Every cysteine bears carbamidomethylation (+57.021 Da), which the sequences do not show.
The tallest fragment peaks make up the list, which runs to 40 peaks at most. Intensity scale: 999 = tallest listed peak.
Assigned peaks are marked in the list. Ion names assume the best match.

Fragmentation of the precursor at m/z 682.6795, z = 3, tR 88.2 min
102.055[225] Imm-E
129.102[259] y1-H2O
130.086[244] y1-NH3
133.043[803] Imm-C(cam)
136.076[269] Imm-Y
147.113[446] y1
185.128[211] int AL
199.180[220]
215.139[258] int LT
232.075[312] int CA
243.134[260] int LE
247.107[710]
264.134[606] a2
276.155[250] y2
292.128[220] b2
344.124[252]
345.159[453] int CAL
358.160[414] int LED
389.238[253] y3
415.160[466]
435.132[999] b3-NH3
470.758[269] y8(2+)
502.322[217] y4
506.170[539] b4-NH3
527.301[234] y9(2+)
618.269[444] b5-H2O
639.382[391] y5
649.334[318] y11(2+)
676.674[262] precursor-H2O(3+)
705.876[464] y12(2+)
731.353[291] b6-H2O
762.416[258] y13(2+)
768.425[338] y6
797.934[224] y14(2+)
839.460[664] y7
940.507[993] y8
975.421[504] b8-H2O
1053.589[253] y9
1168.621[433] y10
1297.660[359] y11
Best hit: QYCALLEDLTAEHLLEK - 99%
Modifications: only the fixed ones
Theoretical neutral mass: 2045.0139 Da
Explained intensity: 89%
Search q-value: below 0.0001
Taxon: Marchantia polymorpha
Precursor neutral mass: 2045.017 Da

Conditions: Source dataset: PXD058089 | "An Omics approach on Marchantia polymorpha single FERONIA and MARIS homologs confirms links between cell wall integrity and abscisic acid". Species: Marchantia polymorpha. Conditions of this sample: run type: fraction series; material: thallus with rhizoids; pooled conditions: Tak-1, Tak-2, Mpfer-1, Mpmri-1; extract: strong cation exchange fractionation; fraction: SCX fraction 8. Enzyme used for proteolysis: trypsin. Spectra were acquired by HCD fragmentation; the instrument was Q Exactive Plus.